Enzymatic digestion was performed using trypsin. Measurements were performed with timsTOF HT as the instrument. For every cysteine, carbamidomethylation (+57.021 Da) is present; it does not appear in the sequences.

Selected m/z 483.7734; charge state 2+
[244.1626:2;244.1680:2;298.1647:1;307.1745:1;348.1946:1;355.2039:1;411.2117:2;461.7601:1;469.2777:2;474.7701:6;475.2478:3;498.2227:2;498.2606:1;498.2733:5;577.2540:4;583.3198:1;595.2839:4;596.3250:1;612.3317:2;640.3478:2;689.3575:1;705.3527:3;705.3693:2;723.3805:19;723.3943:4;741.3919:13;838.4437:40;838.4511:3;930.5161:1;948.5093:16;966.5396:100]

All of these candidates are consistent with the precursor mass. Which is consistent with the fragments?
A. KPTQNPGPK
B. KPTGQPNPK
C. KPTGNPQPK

Option: C; peptide: KPTGNPQPK.

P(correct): 99%
Peaks accounted for: y2 (244.1680), b6^2+ (298.1647), y3-NH3 (355.2039), y8-NH3^2+ (411.2117), y4 (469.2777), prec-H2O^2+ (474.7701), b5 (498.2733), y5 (583.3198), internal PTGNPQ (595.2839), y6 (640.3478), b7-H2O (705.3693), b7 (723.3805), y7 (741.3919), y8 (838.4437), prec (966.5396)